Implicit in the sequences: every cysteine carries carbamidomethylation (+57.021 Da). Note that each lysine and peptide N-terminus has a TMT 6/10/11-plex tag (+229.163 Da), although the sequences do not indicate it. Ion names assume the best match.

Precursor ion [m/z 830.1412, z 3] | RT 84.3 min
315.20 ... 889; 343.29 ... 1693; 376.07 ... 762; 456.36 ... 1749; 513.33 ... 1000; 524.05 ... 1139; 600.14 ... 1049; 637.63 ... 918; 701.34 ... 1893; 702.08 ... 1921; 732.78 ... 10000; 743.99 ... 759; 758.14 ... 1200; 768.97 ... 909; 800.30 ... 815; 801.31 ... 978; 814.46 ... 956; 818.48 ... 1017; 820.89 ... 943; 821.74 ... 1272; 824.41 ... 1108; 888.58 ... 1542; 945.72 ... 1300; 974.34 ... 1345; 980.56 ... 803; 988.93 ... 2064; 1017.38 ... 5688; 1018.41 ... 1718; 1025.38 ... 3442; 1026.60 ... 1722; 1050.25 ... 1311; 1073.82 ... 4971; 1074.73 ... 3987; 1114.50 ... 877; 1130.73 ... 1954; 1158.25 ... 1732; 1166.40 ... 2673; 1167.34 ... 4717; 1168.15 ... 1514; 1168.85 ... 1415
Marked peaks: none
Best hit: no confident match
Observed mass: 2487.402 Da

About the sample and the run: Sample species: Homo sapiens. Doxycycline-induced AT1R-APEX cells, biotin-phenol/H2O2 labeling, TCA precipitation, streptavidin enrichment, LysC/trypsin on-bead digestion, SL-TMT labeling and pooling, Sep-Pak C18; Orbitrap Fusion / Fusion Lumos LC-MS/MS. Experimental condition: material: cells (streptavidin-enriched proximity-labeled proteins); genotype: doxycycline-inducible AT1R-APEX overexpression; extract: biotin-streptavidin enrichment; method: TMT multiplexed labeling, Orbitrap. The digestion used trypsin. MS2 fragmentation method: CID. Low-resolution MS/MS; allow 0.5 m/z on fragment masses.